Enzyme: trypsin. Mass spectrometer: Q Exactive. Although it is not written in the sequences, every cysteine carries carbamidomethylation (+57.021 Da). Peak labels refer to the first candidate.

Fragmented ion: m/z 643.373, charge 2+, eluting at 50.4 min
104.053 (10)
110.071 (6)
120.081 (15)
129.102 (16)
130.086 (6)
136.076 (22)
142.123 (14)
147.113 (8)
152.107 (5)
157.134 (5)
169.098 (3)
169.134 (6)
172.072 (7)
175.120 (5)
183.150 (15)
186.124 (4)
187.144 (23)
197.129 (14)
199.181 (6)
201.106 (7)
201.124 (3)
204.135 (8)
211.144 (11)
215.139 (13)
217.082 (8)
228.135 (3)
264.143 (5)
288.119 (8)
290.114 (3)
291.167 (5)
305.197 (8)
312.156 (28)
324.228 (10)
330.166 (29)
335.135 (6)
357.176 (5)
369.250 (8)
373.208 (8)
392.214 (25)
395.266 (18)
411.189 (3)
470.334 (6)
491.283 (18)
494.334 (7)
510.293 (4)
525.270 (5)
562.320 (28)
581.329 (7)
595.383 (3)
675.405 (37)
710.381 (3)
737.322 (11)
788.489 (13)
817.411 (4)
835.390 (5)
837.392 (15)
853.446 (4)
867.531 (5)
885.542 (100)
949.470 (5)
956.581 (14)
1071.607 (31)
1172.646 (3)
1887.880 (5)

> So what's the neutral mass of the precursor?
1284.731 Da, calculated as (m/z − 1.00728) × 2.

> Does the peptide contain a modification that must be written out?
Nope.

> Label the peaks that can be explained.
y1 +K at 147.113 | y3 +GS at 291.167 | y4 +T at 392.214 | y5 +V at 491.283 | y6 +A at 562.320 | y7 +L at 675.405 | y8 +I at 788.489 | y9 +P at 885.542 | y10 +A at 956.581 | y11 +D at 1071.607 | y12 +T at 1172.646 | b2 +LT at 215.139 | b3 +D at 330.166 | y1-H2O at 129.102 | y1-NH3 at 130.086 | y9-H2O at 867.531 | b2-H2O at 197.129 | b3-H2O at 312.156 | a2 at 187.144 | internal AP at 169.098 | internal PI-CO at 183.150 | internal VT at 201.124 | internal PI at 211.144 | internal TD at 217.082 | internal TDA at 288.119 | internal PIL at 324.228 | internal APIL at 395.266 | internal PILAV at 494.334 | internal PILAVT at 595.383

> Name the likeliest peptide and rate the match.
- LTDAPILAVTGSK	98%